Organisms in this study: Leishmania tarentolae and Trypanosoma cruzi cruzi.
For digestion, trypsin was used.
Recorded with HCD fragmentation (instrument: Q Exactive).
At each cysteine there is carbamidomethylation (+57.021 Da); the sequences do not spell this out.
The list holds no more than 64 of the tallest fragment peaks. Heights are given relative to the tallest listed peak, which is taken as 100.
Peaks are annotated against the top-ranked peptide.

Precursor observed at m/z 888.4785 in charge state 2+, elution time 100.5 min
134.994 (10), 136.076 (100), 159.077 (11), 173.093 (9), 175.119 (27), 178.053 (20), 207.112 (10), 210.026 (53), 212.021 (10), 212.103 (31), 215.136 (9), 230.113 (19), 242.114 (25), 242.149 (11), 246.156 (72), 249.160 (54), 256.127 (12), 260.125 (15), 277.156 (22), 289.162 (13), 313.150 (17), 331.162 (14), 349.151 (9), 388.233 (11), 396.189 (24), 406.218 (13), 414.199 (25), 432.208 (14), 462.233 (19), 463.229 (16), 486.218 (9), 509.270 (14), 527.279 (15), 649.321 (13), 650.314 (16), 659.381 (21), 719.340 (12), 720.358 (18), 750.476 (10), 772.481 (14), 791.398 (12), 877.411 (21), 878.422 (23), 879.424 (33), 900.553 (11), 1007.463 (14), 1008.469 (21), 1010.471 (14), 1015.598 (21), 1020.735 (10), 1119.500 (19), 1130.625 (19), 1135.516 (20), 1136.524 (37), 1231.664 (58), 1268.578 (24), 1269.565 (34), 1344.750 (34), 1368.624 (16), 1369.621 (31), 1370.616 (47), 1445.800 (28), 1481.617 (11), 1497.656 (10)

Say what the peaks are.
159.077 = b2, 175.119 = y1, 242.114 = b3-H2O, 260.125 = b3, 289.162 = y3, 313.150 = b4-H2O, 331.162 = b4, 388.233 = y4, 414.199 = b5-H2O, 432.208 = b5, 527.279 = b6-H2O, 659.381 = y7, 772.481 = y8, 900.553 = y9, 1015.598 = y10, 1130.625 = y11, 1231.664 = y12, 1344.750 = y13, 1445.800 = y14

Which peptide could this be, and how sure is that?
  SATATLTDDKLASIVGGR (0.99)